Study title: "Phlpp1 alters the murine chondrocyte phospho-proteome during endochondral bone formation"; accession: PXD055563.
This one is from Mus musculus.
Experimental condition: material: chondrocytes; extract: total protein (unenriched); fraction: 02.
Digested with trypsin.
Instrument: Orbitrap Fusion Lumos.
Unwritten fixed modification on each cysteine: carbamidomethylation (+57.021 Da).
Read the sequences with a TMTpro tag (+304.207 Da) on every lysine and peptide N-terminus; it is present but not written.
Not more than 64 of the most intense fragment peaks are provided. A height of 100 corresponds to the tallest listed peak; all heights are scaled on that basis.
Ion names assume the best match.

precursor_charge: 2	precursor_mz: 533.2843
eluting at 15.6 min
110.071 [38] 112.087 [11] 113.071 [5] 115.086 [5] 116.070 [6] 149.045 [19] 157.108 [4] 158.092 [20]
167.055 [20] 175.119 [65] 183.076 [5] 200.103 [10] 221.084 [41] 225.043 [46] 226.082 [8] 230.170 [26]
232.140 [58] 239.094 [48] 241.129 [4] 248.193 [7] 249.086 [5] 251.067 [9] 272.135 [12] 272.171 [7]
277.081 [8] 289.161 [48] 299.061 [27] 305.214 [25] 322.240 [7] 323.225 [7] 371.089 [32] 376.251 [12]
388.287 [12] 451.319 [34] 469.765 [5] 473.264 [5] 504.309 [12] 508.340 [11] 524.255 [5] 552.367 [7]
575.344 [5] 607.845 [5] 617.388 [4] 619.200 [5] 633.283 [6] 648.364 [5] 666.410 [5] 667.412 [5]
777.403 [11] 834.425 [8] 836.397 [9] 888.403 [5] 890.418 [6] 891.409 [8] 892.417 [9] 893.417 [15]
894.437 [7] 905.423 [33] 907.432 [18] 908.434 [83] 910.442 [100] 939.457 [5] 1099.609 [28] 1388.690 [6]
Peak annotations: 112.09 (imm R-NH3), 157.11 (y1-H2O), 158.09 (y1-NH3), 175.12 (y1), 272.14 (y2-NH3), 289.16 (y2), 305.21 (whole tag), 376.25 (b1), 504.31 (b2), 575.34 (b3), 777.40 (b5)
Suggested sequence: AQASDNR (prob. 0.95)
Molecular formula: C36[13C]7H73N13[15N]2O16; Calculated monoisotopic mass: 1064.5535 Da; Share of listed intensity explained: 20%; Bond coverage: 5 of 6; Protein's organism: Mus musculus; Residues whose order the peaks leave open: S4-D5